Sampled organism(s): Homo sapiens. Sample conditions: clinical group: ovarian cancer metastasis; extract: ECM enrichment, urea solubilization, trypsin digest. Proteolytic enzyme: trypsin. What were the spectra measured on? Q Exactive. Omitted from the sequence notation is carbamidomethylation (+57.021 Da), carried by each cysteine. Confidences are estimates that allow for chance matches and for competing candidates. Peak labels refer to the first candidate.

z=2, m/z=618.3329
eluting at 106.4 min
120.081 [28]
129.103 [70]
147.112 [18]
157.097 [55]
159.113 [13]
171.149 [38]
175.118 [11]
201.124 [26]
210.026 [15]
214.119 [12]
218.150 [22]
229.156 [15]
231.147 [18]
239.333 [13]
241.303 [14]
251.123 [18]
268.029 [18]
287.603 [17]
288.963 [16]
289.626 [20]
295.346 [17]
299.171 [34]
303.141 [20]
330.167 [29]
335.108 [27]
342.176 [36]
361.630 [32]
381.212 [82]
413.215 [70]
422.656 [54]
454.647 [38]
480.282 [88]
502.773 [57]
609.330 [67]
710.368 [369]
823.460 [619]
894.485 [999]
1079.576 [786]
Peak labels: 129.103 is a1 | 147.112 is y1 | 157.097 is b1 | 201.124 is y2-NH3 | 214.119 is b2 | 218.150 is y2 | 330.167 is int(TEV) | 342.176 is b3 | 381.212 is y3 | 413.215 is b4 | 480.282 is y4 | 502.773 is y9-H2O++ | 609.330 is y5 | 710.368 is y6 | 823.460 is y7 | 894.485 is y8 | 1079.576 is y10
Suggested sequence: (carb)-LGQALTEVYAK (0.85)
Theoretical neutral mass: 1234.6558 Da
Share of listed intensity explained: 88%
Backbone bonds with an ion: 10 of 10
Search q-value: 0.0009